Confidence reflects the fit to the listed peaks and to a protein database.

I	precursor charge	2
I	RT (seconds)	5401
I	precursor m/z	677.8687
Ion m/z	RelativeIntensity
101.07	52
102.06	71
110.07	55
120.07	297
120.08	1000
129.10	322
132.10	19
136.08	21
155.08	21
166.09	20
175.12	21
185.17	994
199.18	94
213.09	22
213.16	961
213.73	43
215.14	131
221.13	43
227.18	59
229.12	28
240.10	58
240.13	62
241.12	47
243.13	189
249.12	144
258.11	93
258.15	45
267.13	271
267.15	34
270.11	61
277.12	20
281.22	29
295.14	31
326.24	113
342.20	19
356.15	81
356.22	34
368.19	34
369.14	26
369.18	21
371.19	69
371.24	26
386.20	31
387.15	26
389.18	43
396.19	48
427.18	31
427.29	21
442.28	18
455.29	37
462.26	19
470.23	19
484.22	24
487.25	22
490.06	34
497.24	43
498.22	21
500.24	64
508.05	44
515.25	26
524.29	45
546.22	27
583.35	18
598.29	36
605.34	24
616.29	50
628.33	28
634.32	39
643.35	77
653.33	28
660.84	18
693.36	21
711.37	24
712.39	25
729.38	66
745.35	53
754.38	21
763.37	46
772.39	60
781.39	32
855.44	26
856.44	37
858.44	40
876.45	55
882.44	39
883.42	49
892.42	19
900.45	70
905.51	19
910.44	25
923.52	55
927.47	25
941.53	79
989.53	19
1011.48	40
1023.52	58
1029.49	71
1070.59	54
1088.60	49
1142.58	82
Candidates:
  VLLEQEKTFFT [99%]
Modified residues: none
Chemical formula: C64H99N13O19
Monoisotopic mass: 1353.7180 Da
Precursor mass error: +3.6 ppm
Bond coverage: 10 of 10
Protein's organism: Homo sapiens
Residues the ladder does not order: none
Explained peaks: [(120.08, "F immonium"), (185.17, "a2+"), (213.16, "b2+"), (120.07, "y1+"), (267.13, "y2+"), (243.13, "LE internal"), (249.12, "y2-H2O+"), (215.14, "LE-CO internal"), (326.24, "b3+"), (199.18, "LL-CO internal"), (258.11, "EQ internal"), (1142.58, "y9+"), (941.53, "b8+"), (643.35, "y5+"), (1029.49, "y8+"), (102.06, "y1-H2O+"), (900.45, "y7+"), (371.19, "LEQ internal"), (500.24, "LEQE internal"), (240.13, "EK-H2O internal"), (772.39, "y6+"), (227.18, "LL internal"), (240.10, "EQ-H2O internal"), (923.52, "b8-H2O+"), (1070.59, "b9-H2O+"), (101.07, "Q immonium"), (1088.60, "b9+"), (883.42, "y7-NH3+"), (396.19, "y3-H2O+"), (524.29, "KTFF internal"), (258.15, "EK internal"), (497.24, "y4-H2O+"), (1011.48, "y8-H2O+"), (882.44, "y7-H2O+"), (455.29, "b4+"), (368.19, "QEK-H2O internal"), (267.15, "FF-CO internal"), (356.22, "LLE internal"), (386.20, "QEK internal"), (295.14, "FF internal"), (628.33, "y10++"), (515.25, "y4+"), (387.15, "EQE internal"), (369.14, "EQE-H2O internal"), (712.39, "b6+"), (487.25, "QEKT internal"), (754.38, "y6-H2O+"), (427.29, "a4+"), (462.26, "b8-H2O++"), (583.35, "b5+")]

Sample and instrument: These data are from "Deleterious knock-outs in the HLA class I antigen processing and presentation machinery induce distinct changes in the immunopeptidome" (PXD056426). The sample was taken from Homo sapiens. Sample conditions: strain: HAP1; material: cultured cells; extract: HLA class I immunopeptides (W6/32 immunoprecipitation). The samples were not digested with a protease. Setup: Q Exactive HF, HCD.